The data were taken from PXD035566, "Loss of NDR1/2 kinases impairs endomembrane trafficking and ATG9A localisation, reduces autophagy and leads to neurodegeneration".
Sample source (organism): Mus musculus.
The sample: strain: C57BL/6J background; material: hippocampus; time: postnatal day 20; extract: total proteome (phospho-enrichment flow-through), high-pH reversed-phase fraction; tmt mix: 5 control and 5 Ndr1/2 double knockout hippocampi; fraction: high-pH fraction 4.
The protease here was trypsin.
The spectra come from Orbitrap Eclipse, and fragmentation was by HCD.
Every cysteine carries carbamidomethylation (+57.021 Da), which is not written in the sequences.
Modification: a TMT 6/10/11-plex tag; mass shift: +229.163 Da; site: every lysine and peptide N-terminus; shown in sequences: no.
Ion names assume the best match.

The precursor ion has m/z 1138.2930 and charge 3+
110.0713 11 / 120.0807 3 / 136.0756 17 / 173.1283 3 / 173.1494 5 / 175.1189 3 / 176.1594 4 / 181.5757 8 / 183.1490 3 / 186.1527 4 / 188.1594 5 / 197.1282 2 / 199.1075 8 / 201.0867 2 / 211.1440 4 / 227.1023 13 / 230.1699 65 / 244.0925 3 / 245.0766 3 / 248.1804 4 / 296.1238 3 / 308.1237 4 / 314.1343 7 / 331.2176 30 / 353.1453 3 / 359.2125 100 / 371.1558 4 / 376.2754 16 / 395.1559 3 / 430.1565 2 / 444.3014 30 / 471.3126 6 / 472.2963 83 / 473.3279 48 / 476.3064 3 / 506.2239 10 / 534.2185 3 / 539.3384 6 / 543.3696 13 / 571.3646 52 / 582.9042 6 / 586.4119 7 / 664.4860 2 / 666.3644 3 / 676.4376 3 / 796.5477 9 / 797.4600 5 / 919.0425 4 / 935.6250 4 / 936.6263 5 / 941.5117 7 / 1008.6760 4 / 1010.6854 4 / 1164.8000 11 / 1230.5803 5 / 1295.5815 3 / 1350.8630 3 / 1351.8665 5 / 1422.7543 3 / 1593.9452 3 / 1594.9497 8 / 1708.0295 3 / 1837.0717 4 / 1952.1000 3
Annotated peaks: y1 = 376.2754, y2 = 473.3279, y3 = 586.4119, y5 = 796.5477, y8 = 1164.8000, y8++ = 582.9042, y10 = 1350.8630, y12 = 1593.9452, b1 = 359.2125, b2 = 472.2963, b3 = 571.3646, b5 = 797.4600, b7 = 941.5117, y6-NH3 = 935.6250, a1 = 331.2176, a2 = 444.3014, a3 = 543.3696, PL-CO internal = 183.1490, VP internal = 197.1282, PE-CO internal = 199.1075, EA internal = 201.0867, PL internal = 211.1440, PE internal = 227.1023, NE internal = 244.0925, DE internal = 245.0766, PES-H2O internal = 296.1238, SGY internal = 308.1237, PES internal = 314.1343, PESG internal = 371.1558, SGYS internal = 395.1559, NEAD internal = 430.1565, PESGY internal = 534.2185, Y immonium = 136.0756, cleaved tag = 230.1699, y6-NH3 isotope = 936.6263
Assignment: EIVPESGYSASIDEINEADLVRPLLPK [90%]
PTMs: only the fixed ones
Elemental formula: C147[13C]8H252N34[15N]2O49
Precursor error: +0.8 ppm
Share of listed intensity explained: 82%
Protein: Protein SON (Son, Q9QX47)
Residues: 1739-1765
Neutral mass: 3411.857 Da
Order taken from the database: P4-E5, S6-G7, Y8-I15, N16-E17, A18-D19, L20-R22, P23-L24